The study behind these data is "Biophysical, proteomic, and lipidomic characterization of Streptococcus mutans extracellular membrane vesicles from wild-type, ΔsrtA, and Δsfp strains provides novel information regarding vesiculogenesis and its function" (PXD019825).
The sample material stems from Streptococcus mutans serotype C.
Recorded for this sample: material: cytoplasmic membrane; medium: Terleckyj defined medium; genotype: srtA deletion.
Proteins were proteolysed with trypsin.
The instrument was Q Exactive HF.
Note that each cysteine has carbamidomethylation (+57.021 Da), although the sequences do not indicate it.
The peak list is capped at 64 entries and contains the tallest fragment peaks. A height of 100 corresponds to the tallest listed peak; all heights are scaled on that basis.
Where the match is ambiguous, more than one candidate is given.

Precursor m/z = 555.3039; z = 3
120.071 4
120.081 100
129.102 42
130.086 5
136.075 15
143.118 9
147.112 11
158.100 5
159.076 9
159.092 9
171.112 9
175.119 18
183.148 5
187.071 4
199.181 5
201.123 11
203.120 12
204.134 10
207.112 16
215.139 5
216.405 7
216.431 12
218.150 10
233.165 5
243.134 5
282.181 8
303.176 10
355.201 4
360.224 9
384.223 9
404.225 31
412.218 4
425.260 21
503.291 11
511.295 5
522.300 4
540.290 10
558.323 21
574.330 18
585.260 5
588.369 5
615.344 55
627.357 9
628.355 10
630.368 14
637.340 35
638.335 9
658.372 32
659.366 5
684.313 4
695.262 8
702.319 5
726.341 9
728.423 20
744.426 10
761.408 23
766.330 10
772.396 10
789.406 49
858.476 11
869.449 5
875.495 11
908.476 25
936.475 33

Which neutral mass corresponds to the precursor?
First m/z − 1.00728, then × 3: 1662.890 Da.

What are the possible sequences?
1. RPIGSFMFLGPTGVGK, almost certain

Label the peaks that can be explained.
120.081 imm F; 129.102 y1-H2O; 130.086 y1-NH3; 143.118 int IG-CO; 147.112 y1; 159.076 int TG; 171.112 int IG; 175.119 b3-H2O^2+; 204.134 y2; 360.224 y4; 412.218 int PTGVG; 511.295 b5; 558.323 y6; 615.344 y7; 630.368 a6; 658.372 b6; 728.423 y8; 761.408 a7; 789.406 b7; 858.476 y9-NH3; 875.495 y9; 908.476 a8; 936.475 b8
Further peaks fit a co-eluting peptide: NSKGEWFLFDHNGIAVTGAR (4+, m/z 555.53): 303.176 y3; 404.225 y4; 503.291 y5; 574.330 y6; 702.319 b6